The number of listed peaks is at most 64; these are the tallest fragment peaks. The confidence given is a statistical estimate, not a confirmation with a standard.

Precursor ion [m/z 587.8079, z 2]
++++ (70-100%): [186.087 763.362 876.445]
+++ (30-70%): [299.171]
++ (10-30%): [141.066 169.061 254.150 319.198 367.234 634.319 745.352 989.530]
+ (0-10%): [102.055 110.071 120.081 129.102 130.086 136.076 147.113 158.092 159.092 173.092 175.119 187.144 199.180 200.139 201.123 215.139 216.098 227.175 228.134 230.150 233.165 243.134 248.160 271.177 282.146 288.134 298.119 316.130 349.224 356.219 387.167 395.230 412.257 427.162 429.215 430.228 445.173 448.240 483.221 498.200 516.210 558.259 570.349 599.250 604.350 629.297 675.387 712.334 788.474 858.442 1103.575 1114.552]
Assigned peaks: y1 (147.113), y2 (248.160), y3 (319.198), y4 (448.240), y5 (634.319), y6 (763.362), y7 (876.445), y8 (989.530), y9 (1103.575), b2 (186.087), b3 (299.171), b4 (412.257), y1-H2O (129.102), y1-NH3 (130.086), y2-H2O (230.150), y4-H2O (430.228), y6-H2O (745.352), y7-H2O (858.442), b2-NH3 (169.061), b3-NH3 (282.146), b4-NH3 (395.230), a2 (158.092), a3 (271.177), internal-AT (173.092), internal-II-CO (199.180), internal-NI-CO (200.139), internal-IE-CO (215.139), internal-II (227.175), internal-NI (228.134), internal-IE (243.134), internal-EW-CO (288.134), internal-EW-H2O (298.119), internal-EW (316.130), internal-IIE (356.219), internal-WEA (387.167), internal-EWE-H2O (427.162), internal-IEW (429.215), internal-EWE (445.173), internal-EWEA (516.210), internal-IEWE (558.259), imm E (102.055), imm W (159.092)
Sequences that fit:
1. ANIIEWEATK	very high
Modified residues: none; Formula: C53H83N13O17; Precursor mass error: -1.5 ppm; Cleavages seen: 9 of 9; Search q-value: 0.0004; Precursor neutral mass: 1173.601 Da

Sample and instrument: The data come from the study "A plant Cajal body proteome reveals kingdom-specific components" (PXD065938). The specimen is from Nicotiana benthamiana. Experimental condition: material: leaf nuclear fractions and isolated Cajal bodies; extract: fluorescence-activated sorted nuclei and particles, crosslink reversed; method: label-free, Orbitrap Exploris 480, top20 HCD; pooled peak list. The digestion used trypsin. Peaks come from MaxQuant's processed lists, in which most multiply charged fragments are given as 1+.